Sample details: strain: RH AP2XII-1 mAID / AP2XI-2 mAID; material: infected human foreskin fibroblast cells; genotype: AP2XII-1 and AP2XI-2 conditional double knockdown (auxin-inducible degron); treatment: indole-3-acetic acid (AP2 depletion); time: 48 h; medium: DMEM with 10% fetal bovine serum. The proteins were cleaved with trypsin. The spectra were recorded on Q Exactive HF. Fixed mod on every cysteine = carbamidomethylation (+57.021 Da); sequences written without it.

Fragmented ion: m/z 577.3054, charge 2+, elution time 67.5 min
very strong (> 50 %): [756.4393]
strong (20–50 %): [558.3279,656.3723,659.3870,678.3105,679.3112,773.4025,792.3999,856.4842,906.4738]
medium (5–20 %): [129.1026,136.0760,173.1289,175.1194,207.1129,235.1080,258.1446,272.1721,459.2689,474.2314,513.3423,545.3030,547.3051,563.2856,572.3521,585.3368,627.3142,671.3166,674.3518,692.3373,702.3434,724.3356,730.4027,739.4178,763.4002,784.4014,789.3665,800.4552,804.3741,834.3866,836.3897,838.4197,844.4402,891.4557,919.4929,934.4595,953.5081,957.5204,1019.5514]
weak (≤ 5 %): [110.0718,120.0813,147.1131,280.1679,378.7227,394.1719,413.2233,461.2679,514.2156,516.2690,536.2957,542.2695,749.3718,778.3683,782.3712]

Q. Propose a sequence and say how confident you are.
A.
#1 AYYPSIVANR (confidence 99%)

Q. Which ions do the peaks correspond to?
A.
- 175.1194: y1
- 459.2689: y4
- 572.3521: y5
- 659.3870: y6
- 756.4393: y7
- 378.7227: y7++
- 235.1080: b2
- 739.4178: y7-NH3
- 207.1129: a2
- 136.0760: immonium Y

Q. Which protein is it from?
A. Multidrug resistance-associated protein 1 (ABCC1, P33527, Homo sapiens), residues 1188 to 1197.

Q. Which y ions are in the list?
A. y1, y4, y5, y6 and y7.